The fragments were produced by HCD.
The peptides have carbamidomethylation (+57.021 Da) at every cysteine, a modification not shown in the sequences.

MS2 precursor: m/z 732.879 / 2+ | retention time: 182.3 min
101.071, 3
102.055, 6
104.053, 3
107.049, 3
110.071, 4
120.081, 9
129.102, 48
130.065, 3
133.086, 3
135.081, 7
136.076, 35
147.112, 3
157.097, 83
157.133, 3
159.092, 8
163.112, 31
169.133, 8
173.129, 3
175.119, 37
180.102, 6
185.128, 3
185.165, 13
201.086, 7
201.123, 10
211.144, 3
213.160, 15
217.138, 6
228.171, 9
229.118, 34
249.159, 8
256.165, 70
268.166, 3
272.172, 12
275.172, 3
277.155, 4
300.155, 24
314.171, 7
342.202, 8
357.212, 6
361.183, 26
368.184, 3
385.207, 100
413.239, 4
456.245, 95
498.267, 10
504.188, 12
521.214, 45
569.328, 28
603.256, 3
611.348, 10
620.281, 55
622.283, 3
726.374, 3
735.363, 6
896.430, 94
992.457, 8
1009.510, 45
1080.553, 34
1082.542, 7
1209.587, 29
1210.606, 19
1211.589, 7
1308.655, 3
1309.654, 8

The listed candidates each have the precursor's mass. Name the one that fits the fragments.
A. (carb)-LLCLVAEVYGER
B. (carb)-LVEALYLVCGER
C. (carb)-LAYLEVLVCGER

B - (carb)-LVEALYLVCGER.

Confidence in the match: confident, 99%
Ion assignments: 102.055 is immonium E; 129.102 is a1; 136.076 is immonium Y; 157.097 is b1; 157.133 is internal-AL-CO; 175.119 is y1; 185.128 is internal-AL; 185.165 is internal-LV-CO; 201.086 is internal-EA; 201.123 is internal-VE-CO; 213.160 is internal-LV; 228.171 is a2; 229.118 is internal-VE; 249.159 is internal-LY-CO; 256.165 is b2; 277.155 is internal-LY; 300.155 is internal-VEA; 314.171 is internal-EAL; 357.212 is a3; 361.183 is y3; 385.207 is b3; 413.239 is internal-VEAL; 456.245 is b4; 504.188 is y4-NH3; 521.214 is y4; 569.328 is b5; 603.256 is y5-NH3; 620.281 is y5; 896.430 is y7; 1009.510 is y8; 1080.553 is y9; 1209.587 is y10; 1308.655 is y11